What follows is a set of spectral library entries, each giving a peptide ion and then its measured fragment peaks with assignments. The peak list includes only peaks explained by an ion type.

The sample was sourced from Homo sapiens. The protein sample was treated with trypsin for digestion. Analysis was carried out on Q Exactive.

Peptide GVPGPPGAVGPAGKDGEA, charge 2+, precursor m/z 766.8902
155.082 42 int PG
157.098 5 b2
159.077 4 int GE-28
186.124 5 int GK
187.072 6 int GE
201.087 4 y2-18
226.119 10 int PGA
226.155 6 a3
252.134 8 int PGP
302.098 7 int DGE
309.156 6 int GPPG
323.172 5 int PPGA
349.188 4 int PGPP
354.214 6 int PAGK
391.146 6 y4
406.209 7 int PGPPG
422.240 6 int PPGAV
477.246 16 int PGPPGA
479.262 8 int PPGAVG
563.280 8 y13^2
576.264 10 y6
602.802 10 y14-18^2
611.807 100 y14^2
633.338 8 b8
640.317 10 y15^2
679.839 7 y16-18^2
688.844 90 y16^2
744.352 14 y8
783.366 4 y9-18
801.369 39 y9
900.445 12 y10
971.474 7 y11
1028.504 9 y12
1125.555 34 y13
1222.604 10 y14
1279.631 8 y15
1376.682 5 y16
Posterior probability: 0.99